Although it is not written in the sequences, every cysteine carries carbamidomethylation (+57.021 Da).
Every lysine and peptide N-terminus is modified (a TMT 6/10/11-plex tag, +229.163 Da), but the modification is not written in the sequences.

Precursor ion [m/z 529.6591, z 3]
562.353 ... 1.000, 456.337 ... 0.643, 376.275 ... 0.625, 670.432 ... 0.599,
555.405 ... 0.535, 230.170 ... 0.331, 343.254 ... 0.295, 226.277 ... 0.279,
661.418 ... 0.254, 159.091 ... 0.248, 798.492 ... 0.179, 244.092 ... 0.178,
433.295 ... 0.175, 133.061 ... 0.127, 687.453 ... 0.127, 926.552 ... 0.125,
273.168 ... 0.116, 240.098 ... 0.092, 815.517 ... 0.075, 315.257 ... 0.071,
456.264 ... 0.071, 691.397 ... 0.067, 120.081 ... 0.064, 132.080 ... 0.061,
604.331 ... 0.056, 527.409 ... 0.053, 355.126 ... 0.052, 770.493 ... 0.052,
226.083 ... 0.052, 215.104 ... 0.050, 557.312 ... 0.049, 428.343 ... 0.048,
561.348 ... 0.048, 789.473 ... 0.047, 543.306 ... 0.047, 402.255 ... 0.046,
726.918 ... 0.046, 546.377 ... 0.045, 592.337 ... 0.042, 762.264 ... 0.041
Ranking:
#1 ILVDQQVWK - 99%
Formula: C69[13C]8H125N15[15N]2O18
Theoretical neutral mass: 1585.9598 Da
Precursor mass error: -2.7 ppm
Backbone bonds with an ion: 8 of 8
Measured neutral mass: 1585.955 Da
Order taken from the database: none
Assigned peaks:
  376.275 y1
  562.353 y2
  661.418 y3
  789.473 y4
  343.254 b1
  456.337 b2
  555.405 b3
  670.432 b4
  798.492 b5
  926.552 b6
  273.168 y2-17^2
  557.312 y7-18^2
  315.257 a1
  428.343 a2
  527.409 a3
  770.493 a5
  215.104 int(VD)
  244.092 int(DQ)
  159.091 imm W
  230.170 cleaved tag

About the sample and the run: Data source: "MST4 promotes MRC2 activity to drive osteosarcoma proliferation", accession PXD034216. The sample analysed here came from Homo sapiens. Sample conditions: strain: SaOS-2; material: osteosarcoma cells; tmt mix: MST4 overexpression and empty vector control, three replicates each. Protease: trypsin. Instrument and fragmentation method: Orbitrap Fusion, HCD.